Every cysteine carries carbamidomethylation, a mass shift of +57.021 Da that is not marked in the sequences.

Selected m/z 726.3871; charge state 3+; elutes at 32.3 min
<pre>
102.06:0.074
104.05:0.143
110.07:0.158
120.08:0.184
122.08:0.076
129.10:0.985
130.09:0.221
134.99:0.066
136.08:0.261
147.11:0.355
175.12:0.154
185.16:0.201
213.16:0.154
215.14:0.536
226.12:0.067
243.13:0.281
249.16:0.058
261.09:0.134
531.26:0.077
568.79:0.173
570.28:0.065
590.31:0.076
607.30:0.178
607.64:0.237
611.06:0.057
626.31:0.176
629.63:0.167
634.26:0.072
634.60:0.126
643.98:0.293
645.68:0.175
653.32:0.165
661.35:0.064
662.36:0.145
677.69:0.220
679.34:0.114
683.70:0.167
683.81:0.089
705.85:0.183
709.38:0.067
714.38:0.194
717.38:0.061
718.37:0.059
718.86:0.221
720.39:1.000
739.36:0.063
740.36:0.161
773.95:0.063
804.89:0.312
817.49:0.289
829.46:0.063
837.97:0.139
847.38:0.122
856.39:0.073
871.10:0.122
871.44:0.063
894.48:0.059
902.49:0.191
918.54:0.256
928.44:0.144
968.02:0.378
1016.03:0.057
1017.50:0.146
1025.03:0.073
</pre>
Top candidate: ELMEEKKEEITGTLRKDK - probable
Modifications: none | Formula: C92H161N25O33S | Theoretical neutral mass: 2176.1409 Da | Cleavages seen: 7 of 17 | Protein: Talin-1 (TLN1, Q9Y490) | Protein positions: 132-149 | Stretches of unproven order: E1-L2, E5-E8, E9-I10, G12-D17
Fragment annotation: 102.06 -> a(1); 104.05 -> immonium M; 129.10 -> y(1)-18; 130.09 -> y(1)-17; 147.11 -> y(1); 215.14 -> a(2); 243.13 -> b(2); 645.68 -> y(16)(3+); 720.39 -> precursor-18(3+); 817.49 -> y(7); 829.46 -> y(14)-17(2+); 837.97 -> y(14)(2+); 902.49 -> y(15)(2+); 918.54 -> y(8); 968.02 -> y(16)(2+); 1016.03 -> b(17)(2+); 1017.50 -> b(8)

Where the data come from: Sample from Homo sapiens. Conditions of this sample: run type: fraction series; material: ureter tissue; clinical group: healthy; extract: whole tissue protein extract, OFFGel isoelectric focusing prefractionation, tryptic digest; method: Q Exactive, 120 min reversed-phase gradient, DDA; fraction: OFFGel fraction 6. The sample was digested using trypsin. Fragmentation mode: HCD.